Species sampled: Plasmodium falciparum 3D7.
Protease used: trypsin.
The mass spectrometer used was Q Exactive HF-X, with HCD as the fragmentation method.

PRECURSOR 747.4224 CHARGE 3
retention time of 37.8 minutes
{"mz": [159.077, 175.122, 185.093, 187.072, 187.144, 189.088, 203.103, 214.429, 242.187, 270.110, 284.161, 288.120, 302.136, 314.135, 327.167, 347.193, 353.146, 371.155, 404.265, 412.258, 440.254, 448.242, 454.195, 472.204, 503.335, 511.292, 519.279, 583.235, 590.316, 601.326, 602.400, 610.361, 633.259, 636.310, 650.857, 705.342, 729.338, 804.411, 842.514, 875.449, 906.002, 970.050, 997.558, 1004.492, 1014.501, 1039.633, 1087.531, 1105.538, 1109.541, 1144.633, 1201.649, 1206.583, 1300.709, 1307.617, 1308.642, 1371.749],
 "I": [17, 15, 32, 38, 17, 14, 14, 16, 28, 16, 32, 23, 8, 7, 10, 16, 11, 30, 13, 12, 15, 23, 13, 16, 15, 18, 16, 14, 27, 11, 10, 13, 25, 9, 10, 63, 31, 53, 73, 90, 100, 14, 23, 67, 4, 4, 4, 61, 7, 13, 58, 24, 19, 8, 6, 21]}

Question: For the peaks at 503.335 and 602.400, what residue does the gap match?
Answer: Subtraction gives 99.065, which matches the residue mass of valine (V) (99.068).

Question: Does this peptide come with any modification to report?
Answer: No, none to report.

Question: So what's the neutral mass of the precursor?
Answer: 2239.245 Da, obtained as 3 × (m/z − 1.00728).

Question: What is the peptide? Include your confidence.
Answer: STIKPATGIAVGFNSGHVVTKR - secure

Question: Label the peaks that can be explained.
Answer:
175.122 → y1
189.088 → b2
284.161 → b3-H2O
327.167 → int(PATG)
404.265 → y3
412.258 → b4-H2O
440.254 → int(PATGI)
503.335 → y4
511.292 → int(PATGIA)
601.326 → y11++
602.400 → y5
650.857 → y12++
906.002 → y18++
970.050 → y19++
997.558 → y9
1039.633 → b11
1144.633 → y10
1201.649 → y11
1300.709 → y12
1371.749 → y13
Probably co-isolated: GETTTEAVDAATAEK, charge 2, m/z 747.35; its peaks: b2 187.072, b3 288.120, y3 347.193, y4 448.242, y5 519.279, y6 590.316, y7 705.342, y8 804.411, y9 875.449, y10 1004.492, y11 1105.538, y12 1206.583